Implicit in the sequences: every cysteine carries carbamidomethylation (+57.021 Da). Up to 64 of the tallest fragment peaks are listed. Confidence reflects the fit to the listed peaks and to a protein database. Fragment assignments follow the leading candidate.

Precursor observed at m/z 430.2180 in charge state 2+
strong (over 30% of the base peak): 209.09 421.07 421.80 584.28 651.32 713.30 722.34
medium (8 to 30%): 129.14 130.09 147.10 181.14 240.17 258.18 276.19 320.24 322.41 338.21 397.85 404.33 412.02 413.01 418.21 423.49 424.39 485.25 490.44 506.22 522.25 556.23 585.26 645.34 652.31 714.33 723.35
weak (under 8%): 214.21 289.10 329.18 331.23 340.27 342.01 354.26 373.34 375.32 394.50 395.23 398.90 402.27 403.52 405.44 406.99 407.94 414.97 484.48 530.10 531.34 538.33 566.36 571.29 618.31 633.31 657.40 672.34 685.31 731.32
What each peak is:
* 147.10 = y1
* 276.19 = y2
* 375.32 = y3
* 522.25 = y4
* 651.32 = y5
* 722.34 = y6
* 209.09 = b2
* 338.21 = b3
* 485.25 = b4
* 584.28 = b5
* 713.30 = b6
* 129.14 = y1-H2O
* 258.18 = y2-H2O
* 633.31 = y5-H2O
* 181.14 = a2
* 556.23 = a5
* 685.31 = a6
* 421.07 = parent-H2O 2+
* 585.26 = b5 isotope
* 652.31 = y5 isotope
* 714.33 = b6 isotope
* 723.35 = y6 isotope
Peptide candidates:
1. HAEFVEK (99%)
Monoisotopic mass: 858.4236 Da
Precursor mass error: -2.5 ppm
Backbone bonds with an ion: 6 of 6
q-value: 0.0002

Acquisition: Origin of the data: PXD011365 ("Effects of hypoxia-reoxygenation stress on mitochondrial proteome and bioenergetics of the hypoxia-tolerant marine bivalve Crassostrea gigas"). The analysed material came from Magallana gigas. Recorded for this sample: material: gill mitochondria; extract: phosphoprotein-enriched mitochondrial proteins. The digesting enzyme was trypsin. MS2 resolution: low (0.5 m/z tolerance).